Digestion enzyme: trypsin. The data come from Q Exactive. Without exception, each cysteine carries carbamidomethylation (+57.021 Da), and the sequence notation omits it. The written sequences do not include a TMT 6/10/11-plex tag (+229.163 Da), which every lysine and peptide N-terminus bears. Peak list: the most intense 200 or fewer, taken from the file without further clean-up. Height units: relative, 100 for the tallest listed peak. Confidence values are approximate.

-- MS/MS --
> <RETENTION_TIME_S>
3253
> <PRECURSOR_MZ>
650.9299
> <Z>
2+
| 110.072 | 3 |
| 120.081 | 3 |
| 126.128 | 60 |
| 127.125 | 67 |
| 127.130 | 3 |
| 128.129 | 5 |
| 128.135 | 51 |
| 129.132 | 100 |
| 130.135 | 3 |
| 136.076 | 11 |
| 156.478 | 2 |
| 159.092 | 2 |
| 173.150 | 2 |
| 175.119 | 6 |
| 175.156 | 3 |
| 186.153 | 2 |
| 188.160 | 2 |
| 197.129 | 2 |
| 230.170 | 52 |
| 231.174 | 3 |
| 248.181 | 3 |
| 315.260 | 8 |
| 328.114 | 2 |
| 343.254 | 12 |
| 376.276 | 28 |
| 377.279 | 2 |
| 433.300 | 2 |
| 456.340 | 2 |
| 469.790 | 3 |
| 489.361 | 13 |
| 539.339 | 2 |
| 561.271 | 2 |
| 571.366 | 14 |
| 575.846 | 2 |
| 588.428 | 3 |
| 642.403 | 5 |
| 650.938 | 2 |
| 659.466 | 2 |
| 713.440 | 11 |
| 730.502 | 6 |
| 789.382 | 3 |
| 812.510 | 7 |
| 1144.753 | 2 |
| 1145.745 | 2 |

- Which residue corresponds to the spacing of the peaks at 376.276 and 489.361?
  Gap: 113.085 | Match: leucine or isoleucine (L/I) | Residue mass: 113.084

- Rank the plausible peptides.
  #1 ILDAAVIK | confident, 99%

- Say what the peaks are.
  126.13 is reporter ion, 127.13 is reporter ion, 127.13 is reporter ion, 128.13 is reporter ion, 128.14 is reporter ion, 129.13 is reporter ion, 130.14 is reporter ion, 230.17 is whole tag, 231.17 is whole tag isotope, 315.26 is a1+, 343.25 is b1+, 376.28 is y1+, 377.28 is y1+ isotope, 456.34 is b2+, 489.36 is y2+, 571.37 is b3+, 588.43 is y3+, 642.40 is b4+, 650.94 is prec++, 659.47 is y4+, 713.44 is b5+, 730.50 is y5+, 812.51 is b6+

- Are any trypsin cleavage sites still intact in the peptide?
  Count: 0.

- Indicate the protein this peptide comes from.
  Serrate RNA effector molecule homolog (srrt, Q66I22), residues 253 to 260.

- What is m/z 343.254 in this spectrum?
  Identity of m/z 343.254: b1+ - the first residue (I), charge 1+.